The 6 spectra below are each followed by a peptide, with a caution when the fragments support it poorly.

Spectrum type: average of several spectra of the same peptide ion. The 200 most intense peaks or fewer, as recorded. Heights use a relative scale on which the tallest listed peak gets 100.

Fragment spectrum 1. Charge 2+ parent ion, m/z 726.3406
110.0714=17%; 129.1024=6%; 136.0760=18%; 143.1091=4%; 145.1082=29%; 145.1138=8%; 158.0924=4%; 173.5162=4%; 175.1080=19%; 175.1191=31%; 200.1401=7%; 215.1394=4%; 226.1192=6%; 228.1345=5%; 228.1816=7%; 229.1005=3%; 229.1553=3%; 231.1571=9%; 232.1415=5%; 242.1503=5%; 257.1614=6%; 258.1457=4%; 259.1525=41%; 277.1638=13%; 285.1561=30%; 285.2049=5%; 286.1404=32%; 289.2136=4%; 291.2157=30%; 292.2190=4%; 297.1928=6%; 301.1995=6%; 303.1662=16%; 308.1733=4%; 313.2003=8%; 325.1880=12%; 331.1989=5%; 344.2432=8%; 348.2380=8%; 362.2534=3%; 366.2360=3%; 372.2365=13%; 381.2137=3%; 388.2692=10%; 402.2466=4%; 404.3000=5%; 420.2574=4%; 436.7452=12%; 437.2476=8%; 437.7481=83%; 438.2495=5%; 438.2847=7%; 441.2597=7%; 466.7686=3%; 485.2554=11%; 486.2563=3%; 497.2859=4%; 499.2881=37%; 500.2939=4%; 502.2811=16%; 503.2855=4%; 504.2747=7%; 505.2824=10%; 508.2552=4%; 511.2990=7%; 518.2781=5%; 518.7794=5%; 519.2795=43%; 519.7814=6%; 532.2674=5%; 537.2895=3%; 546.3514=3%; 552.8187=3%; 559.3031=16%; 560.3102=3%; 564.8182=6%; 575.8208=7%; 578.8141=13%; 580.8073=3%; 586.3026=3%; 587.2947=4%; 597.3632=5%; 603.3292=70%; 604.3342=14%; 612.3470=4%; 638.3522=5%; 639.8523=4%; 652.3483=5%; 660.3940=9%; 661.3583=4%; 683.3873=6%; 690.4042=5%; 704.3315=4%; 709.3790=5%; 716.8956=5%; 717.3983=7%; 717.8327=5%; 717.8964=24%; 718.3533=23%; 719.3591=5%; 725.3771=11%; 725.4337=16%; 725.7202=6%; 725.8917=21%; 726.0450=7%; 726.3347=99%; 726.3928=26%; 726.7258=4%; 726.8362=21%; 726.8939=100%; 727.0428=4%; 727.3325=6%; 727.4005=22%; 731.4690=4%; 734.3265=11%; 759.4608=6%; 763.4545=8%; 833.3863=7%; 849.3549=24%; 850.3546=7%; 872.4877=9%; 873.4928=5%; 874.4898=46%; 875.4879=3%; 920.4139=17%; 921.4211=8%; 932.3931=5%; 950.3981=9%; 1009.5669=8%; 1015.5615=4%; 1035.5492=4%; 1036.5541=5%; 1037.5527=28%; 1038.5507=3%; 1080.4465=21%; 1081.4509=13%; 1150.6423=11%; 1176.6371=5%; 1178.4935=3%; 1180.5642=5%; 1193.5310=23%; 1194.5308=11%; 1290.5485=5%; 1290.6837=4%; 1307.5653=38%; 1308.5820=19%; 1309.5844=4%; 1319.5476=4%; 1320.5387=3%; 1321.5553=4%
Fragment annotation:
y1	175.1191
y4	502.2811
y5	603.3292
y6	718.3533
y7	833.3863
y8	920.4139
y9	1080.4465
y10	1193.5310
b1	259.1525
b2	372.2365
b3	532.2674
b5	734.3265
b6	849.3549
b7	950.3981
b9	1178.4935
y1-NH3	158.0924
y2-NH3	257.1614
y4-NH3	485.2554
y5-NH3	586.3026
b7-H2O	932.3931
a1	231.1571
a2	344.2432
a3	504.2747
parent-NH3 2+	717.8327
parent 2+	726.3347
cleaved tag	145.1082
y4-NH3 13C	486.2563
y4 13C	503.2855
y5 13C	604.3342
y6 13C	719.3591
parent 2+ 13C	726.8362
parent 2+ 13C2	727.3325
b6 13C	850.3546
y8 13C	921.4211
y9 13C	1081.4509
y10 13C	1194.5308
First choice: (+144.10)-NLC(+57.02)SDDTPMVR - near certain, 99%

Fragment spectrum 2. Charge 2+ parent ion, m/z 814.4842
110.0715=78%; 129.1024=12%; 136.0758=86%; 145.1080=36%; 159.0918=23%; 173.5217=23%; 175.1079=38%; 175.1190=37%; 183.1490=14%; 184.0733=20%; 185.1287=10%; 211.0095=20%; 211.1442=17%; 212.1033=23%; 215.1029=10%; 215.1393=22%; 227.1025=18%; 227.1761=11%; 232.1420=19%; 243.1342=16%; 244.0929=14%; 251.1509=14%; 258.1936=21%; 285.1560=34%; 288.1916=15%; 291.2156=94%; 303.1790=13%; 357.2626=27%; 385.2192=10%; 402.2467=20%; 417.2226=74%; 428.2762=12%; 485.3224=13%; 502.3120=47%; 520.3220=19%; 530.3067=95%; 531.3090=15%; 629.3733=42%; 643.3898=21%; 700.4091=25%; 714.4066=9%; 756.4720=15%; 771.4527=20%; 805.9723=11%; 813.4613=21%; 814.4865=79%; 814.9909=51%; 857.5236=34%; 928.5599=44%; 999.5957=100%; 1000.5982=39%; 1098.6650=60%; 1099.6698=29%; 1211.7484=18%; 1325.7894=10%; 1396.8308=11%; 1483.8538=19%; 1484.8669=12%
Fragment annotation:
y1	175.1190
y3	402.2467
y6	643.3898
y7	756.4720
y8	857.5236
y9	928.5599
y10	999.5957
y11	1098.6650
y12	1211.7484
y13	1325.7894
y14	1396.8308
b1	232.1420
b2	303.1790
b3	417.2226
b4	530.3067
b5	629.3733
b6	700.4091
b7	771.4527
y3-NH3	385.2192
a4	502.3120
parent-NH3 2+	805.9723
parent 2+	814.4865
AI internal	185.1287
TL internal	215.1393
IL internal	227.1761
cleaved tag	145.1080
b4 13C	531.3090
parent 2+ 13C	814.9909
y10 13C	1000.5982
y11 13C	1099.6698
First choice: (+144.10)-SANLVAATLGAILNR - near certain, 99%

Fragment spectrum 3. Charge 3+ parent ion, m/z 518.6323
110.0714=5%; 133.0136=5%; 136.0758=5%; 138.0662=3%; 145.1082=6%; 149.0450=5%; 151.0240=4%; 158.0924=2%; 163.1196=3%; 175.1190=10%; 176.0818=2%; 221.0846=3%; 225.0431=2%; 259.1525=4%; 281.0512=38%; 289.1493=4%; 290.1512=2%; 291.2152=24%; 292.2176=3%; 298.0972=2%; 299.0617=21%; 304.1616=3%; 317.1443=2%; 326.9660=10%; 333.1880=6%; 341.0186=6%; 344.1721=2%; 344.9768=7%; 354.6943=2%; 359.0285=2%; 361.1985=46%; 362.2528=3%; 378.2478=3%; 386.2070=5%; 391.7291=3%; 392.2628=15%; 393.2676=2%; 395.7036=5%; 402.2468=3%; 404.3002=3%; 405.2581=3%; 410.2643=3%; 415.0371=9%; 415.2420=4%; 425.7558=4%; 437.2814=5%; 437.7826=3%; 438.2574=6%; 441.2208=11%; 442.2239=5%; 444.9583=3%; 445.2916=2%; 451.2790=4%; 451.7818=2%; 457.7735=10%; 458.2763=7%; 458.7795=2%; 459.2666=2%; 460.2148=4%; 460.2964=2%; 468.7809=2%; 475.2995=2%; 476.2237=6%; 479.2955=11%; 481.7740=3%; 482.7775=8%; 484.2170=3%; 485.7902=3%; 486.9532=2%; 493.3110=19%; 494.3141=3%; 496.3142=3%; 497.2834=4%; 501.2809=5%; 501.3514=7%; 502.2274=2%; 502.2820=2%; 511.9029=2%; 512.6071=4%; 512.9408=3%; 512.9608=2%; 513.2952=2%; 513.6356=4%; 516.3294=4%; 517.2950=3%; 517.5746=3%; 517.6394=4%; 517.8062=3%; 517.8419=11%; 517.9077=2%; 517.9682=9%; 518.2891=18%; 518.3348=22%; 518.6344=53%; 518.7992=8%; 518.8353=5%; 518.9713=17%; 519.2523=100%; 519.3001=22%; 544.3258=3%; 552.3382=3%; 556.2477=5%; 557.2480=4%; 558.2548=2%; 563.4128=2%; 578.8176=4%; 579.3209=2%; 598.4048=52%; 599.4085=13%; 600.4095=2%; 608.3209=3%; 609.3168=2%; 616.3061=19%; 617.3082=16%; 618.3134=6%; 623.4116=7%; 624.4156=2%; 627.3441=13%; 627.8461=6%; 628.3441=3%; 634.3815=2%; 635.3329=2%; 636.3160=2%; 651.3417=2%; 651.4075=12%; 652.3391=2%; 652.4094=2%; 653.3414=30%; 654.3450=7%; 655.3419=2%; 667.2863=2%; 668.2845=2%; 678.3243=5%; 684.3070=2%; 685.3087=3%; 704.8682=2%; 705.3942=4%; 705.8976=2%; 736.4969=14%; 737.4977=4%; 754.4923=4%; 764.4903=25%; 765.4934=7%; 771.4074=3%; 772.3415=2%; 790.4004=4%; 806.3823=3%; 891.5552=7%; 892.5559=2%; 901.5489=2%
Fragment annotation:
y1	291.2152
y2	392.2628
y3	493.3110
y4	653.3414
y5	790.4004
y5 2+	395.7036
y9 2+	578.8176
y10 2+	627.3441
b4	552.3382
b5	651.4075
b6	764.4903
b7	901.5489
b7 2+	451.2790
y3-H2O	475.2995
y4-H2O	635.3329
y4-NH3	636.3160
b5-NH3	634.3815
a5	623.4116
a6	736.4969
parent-NH3 3+	512.9608
parent 3+	518.6344
Imm-H	110.0714
cleaved tag	145.1082
y1 13C	292.2176
y2 13C	393.2676
b7 2+ 13C	451.7818
y3 13C	494.3141
parent-NH3 3+ 13C	513.2952
parent-NH3 3+ 13C2	513.6356
parent 3+ 13C	518.9713
parent 3+ 13C2	519.3001
y9 2+ 13C	579.3209
a5 13C	624.4156
y10 2+ 13C	627.8461
y10 2+ 13C2	628.3441
b5 13C	652.4094
y4 13C	654.3450
y4 13C2	655.3419
a6 13C	737.4977
b6 13C	765.4934
First choice: (+144.10)-RPPGVLHC(+57.02)TTK(+144.10) - near certain, 99%

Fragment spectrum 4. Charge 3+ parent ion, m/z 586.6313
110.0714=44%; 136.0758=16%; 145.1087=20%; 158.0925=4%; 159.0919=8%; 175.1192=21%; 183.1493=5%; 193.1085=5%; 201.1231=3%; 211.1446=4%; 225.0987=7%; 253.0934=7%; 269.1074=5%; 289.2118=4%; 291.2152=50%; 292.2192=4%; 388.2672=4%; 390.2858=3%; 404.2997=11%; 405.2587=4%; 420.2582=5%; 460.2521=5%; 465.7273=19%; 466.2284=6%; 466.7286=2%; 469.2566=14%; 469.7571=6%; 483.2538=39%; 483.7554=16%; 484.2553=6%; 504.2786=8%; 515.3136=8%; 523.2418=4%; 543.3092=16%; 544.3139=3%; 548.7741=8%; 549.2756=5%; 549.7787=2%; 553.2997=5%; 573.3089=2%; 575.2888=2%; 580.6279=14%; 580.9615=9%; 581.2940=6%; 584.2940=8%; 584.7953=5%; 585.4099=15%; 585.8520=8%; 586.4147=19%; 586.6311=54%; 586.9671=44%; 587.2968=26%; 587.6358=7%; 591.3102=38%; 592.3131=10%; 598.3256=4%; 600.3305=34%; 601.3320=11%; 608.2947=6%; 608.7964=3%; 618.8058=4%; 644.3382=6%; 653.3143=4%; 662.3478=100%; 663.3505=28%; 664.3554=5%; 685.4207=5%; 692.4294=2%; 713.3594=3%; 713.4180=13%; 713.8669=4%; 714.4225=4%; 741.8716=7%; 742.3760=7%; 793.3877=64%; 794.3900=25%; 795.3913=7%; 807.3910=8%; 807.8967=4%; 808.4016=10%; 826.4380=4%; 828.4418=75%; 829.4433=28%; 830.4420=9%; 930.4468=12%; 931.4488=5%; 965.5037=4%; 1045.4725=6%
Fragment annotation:
y1	175.1192
y4	504.2786
y5	591.3102
y6	662.3478
y7	793.3877
y8	930.4468
y8 2+	465.7273
y9	1045.4725
y9 2+	523.2418
y11 2+	608.2947
y13 2+	713.3594
y14 2+	741.8716
b4	543.3092
b5	600.3305
b6	713.4180
b7	828.4418
b8	965.5037
b8 2+	483.2538
b9 2+	548.7741
b10 2+	584.2940
y1-NH3	158.0925
y6-H2O	644.3382
b10-H2O 2+	575.2888
b11-H2O 2+	618.8058
a4	515.3136
a6	685.4207
parent-H2O 3+	580.6279
parent 3+	586.6311
PL-CO internal	183.1493
SI internal	201.1231
PL internal	211.1446
DH-CO internal	225.0987
DH internal	253.0934
HM internal	269.1074
Imm-H	110.0714
cleaved tag	145.1087
y8 2+ 13C	466.2284
y8 2+ 13C2	466.7286
b8 2+ 13C	483.7554
b8 2+ 13C2	484.2553
b4 13C	544.3139
b9 2+ 13C	549.2756
b9 2+ 13C2	549.7787
parent-H2O 3+ 13C	580.9615
parent-H2O 3+ 13C2	581.2940
b10 2+ 13C	584.7953
parent 3+ 13C	586.9671
parent 3+ 13C2	587.2968
parent 3+ 13C3	587.6358
y5 13C	592.3131
b5 13C	601.3320
y11 2+ 13C	608.7964
y6 13C	663.3505
y6 13C2	664.3554
y13 2+ 13C	713.8669
b6 13C	714.4225
y14 2+ 13C	742.3760
y7 13C	794.3900
y7 13C2	795.3913
b7 13C	829.4433
b7 13C2	830.4420
y8 13C	931.4488
First choice: (+144.10)-MGPLGLDHMASSIER - near certain, 99%

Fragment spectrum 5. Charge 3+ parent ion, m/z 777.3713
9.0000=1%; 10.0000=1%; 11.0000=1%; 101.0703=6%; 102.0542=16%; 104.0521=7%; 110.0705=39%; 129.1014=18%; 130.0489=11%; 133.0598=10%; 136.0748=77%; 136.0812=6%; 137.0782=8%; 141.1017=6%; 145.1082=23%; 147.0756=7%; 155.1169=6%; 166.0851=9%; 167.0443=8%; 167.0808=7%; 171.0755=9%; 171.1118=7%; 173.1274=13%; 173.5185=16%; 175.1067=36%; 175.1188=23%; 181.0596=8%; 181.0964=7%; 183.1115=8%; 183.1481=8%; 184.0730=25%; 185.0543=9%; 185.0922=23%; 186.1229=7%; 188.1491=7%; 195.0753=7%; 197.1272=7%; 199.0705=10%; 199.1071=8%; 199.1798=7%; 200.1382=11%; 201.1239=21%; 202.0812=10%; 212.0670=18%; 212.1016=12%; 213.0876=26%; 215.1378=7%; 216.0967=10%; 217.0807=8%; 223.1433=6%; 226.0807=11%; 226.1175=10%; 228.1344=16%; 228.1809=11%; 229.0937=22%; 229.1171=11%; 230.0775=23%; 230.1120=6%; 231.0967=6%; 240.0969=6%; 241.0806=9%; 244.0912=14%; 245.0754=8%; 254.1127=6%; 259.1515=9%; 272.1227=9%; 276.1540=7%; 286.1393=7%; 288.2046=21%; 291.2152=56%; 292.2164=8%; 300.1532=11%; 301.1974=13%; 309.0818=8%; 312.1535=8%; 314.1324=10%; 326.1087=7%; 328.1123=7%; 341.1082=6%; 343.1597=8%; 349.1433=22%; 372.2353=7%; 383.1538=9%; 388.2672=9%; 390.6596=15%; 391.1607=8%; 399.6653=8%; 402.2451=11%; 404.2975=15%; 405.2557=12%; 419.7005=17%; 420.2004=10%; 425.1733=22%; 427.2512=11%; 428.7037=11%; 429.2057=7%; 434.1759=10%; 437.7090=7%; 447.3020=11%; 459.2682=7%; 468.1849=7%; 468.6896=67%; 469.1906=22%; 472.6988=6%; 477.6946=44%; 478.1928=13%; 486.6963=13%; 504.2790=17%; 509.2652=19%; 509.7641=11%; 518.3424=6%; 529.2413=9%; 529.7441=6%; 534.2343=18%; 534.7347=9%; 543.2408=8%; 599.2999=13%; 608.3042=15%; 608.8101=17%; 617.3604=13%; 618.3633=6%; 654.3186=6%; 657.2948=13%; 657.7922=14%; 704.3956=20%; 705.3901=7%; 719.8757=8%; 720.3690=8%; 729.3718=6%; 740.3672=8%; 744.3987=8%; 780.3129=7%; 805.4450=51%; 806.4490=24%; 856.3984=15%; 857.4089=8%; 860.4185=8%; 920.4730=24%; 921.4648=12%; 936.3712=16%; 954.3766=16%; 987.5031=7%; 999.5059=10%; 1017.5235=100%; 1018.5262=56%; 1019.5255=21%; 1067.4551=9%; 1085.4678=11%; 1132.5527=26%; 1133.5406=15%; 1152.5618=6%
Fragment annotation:
y1	175.1188
y2	288.2046
y4	504.2790
y5	617.3604
y6	704.3956
y7	805.4450
y8	920.4730
y9	1017.5235
y9 2+	509.2652
y10	1132.5527
b5 2+	349.1433
b6 2+	399.6653
b8 2+	486.6963
b9	1085.4678
b9 2+	543.2408
b11 2+	657.2948
y9-H2O	999.5059
b3-H3PO4	427.2512
b3-H2O 2+	254.1127
b5-H3PO4	599.2999
b5-H3PO4 2+	300.1532
b6-H2O	780.3129
b6-H2O 2+	390.6596
b7-H2O 2+	434.1759
b8-H2O	954.3766
b8-H3PO4 2+	437.7090
b8-H2O 2+	477.6946
b9-H3PO4	987.5031
b9-H2O	1067.4551
b9-H2O 2+	534.2343
b11-H3PO4 2+	608.3042
PDT internal	314.1324
DPD internal	328.1123
Imm-E	102.0542
cleaved tag	145.1082
b6-H2O 2+ 13C	391.1607
b8-H2O 2+ 13C	478.1928
y9 2+ 13C	509.7641
b9-H2O 2+ 13C	534.7347
b11-H3PO4 2+ 13C	608.8101
y5 13C	618.3633
b11 2+ 13C	657.7922
y6 13C	705.3901
y7 13C	806.4490
y8 13C	921.4648
y9 13C	1018.5262
y9 13C2	1019.5255
y10 13C	1133.5406
First choice: (+144.10)-RGS(+79.97)GDTSSLIDPDTSLSELR - near certain, 99%

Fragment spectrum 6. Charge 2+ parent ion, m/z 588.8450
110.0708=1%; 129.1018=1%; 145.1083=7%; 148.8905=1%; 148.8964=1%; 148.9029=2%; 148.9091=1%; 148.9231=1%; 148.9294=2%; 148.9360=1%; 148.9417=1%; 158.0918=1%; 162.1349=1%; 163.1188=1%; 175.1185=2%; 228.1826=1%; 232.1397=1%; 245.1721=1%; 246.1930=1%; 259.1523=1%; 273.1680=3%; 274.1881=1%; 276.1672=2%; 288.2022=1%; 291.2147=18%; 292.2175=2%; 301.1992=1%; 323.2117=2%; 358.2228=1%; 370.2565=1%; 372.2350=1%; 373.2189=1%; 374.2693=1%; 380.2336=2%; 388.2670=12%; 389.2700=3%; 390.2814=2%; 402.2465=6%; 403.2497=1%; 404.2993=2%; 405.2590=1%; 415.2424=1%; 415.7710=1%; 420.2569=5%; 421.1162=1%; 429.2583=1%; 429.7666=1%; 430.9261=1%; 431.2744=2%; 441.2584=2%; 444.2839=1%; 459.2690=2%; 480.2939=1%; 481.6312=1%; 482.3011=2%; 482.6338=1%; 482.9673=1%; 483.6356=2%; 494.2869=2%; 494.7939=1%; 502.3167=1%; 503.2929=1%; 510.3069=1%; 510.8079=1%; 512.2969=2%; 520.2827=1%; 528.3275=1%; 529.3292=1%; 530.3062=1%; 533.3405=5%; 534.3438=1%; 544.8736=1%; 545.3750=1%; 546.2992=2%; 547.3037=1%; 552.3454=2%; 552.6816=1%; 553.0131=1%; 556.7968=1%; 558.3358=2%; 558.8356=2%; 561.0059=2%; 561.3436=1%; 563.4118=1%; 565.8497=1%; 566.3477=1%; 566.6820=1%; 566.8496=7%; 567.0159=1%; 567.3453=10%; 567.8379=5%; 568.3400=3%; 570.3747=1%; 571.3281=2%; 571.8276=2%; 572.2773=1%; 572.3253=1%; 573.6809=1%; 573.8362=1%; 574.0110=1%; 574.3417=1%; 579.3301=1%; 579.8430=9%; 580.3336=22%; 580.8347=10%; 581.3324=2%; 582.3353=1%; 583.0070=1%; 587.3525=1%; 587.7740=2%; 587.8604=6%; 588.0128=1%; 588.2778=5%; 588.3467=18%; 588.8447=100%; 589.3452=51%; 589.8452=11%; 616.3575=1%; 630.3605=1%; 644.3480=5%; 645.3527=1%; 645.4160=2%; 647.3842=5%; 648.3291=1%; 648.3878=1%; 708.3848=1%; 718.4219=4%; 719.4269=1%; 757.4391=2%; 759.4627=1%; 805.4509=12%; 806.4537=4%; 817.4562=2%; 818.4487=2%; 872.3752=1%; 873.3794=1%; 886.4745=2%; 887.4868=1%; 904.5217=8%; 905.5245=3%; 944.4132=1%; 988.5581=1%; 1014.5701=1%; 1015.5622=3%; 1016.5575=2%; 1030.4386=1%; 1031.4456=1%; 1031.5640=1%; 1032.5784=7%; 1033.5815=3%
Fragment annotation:
y1	291.2147
y2	420.2569
y3	533.3405
y4	647.3842
y6	805.4509
y7	904.5217
b1	273.1680
b2	372.2350
b4	530.3062
b5	644.3480
b6	757.4391
b7	886.4745
y1-NH3	274.1881
y2-H2O	402.2465
y4-NH3	630.3605
b4-H2O	512.2969
a1	245.1721
a4	502.3167
a5	616.3575
parent-H2O 2+	579.8430
parent-NH3 2+	580.3336
parent 2+	588.8447
cleaved tag	145.1083
y1 13C	292.2175
y2-H2O 13C	403.2497
y3 13C	534.3438
parent-NH3 2+ 13C	580.8347
parent-NH3 2+ 13C2	581.3324
parent 2+ 13C	589.3452
parent 2+ 13C2	589.8452
b5 13C	645.3527
y4 13C	648.3878
y6 13C	806.4537
b7 13C	887.4868
y7 13C	905.5245
First choice: (+144.10)-QVASNLEK(+144.10) - toss-up, 50% or (+144.10)-QVSANLEK(+144.10) - toss-up, 45%
The peaks leave doubt about the order of one residue pair.

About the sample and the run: Species of origin: Plasmodium falciparum. The data were collected using HCD fragmentation.